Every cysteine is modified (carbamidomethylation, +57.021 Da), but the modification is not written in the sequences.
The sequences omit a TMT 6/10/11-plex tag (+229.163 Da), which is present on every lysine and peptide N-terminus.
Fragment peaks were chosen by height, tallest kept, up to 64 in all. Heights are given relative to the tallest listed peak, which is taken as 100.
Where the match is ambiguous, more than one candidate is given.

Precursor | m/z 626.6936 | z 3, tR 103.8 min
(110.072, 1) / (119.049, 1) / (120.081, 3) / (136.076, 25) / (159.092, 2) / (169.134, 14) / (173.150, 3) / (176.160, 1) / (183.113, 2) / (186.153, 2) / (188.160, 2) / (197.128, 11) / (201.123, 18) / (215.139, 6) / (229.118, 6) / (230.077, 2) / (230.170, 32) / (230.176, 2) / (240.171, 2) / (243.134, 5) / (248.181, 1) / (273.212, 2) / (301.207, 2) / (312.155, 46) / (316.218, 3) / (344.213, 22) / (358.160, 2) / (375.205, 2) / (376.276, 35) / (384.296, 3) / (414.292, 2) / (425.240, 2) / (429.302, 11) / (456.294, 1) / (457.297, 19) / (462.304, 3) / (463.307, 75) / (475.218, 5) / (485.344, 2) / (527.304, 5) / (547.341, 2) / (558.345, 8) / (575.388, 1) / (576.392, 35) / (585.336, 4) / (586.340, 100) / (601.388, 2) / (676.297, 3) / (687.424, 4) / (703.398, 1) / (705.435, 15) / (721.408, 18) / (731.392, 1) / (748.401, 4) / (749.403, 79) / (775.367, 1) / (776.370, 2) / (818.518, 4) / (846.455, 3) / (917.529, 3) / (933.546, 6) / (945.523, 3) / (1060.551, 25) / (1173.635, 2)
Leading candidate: NIEYPVDLEISK
Probability: 99%
Mods: only the fixed ones
Molecular formula: C80[13C]8H142N16[15N]2O26
Monoisotopic mass: 1877.0552 Da
Mass error: +2.0 ppm
Explained intensity: 91%
Backbone bonds with an ion: 11 of 11
Protein match: Ubiquitin carboxyl-terminal hydrolase 10 (USP10, Q14694)
Protein positions: 703-714
Precursor neutral mass: 1877.059 Da
Stretches of unproven order: none
Peak identities: y1 +K (376.276); y2 +S (463.307); y3 +I (576.392); y4 +E (705.435); y5 +L (818.518); y6 +D (933.546); b1 +N (344.213); b2 +I (457.297); b3 +E (586.340); b4 +Y (749.403); b5 +P (846.455); b6 +V (945.523); b7 +D (1060.551); b8 +L (1173.635); y4-H2O (687.424); b4-H2O (731.392); a1 (316.218); a2 (429.302); a3 (558.345); a4 (721.408); a6 (917.529); int PV-CO (169.134); int IS-H2O (183.113); int PV (197.128); int IS (201.123); int IE-CO (215.139); int DL (229.118); int IE (243.134); int PVD (312.155); int DLE (358.160); int PVDL (425.240); int YPVD (475.218); Y immonium (136.076); cleaved tag (230.170)

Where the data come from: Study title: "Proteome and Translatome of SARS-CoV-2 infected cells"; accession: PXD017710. The sample under study is from Homo sapiens. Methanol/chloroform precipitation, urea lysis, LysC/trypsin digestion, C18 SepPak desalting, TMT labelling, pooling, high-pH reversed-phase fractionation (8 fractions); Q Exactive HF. Sample details: run type: fraction series; material: cells; fraction: 4. Enzyme: trypsin. MS instrument: Q Exactive HF | fragmentation: HCD.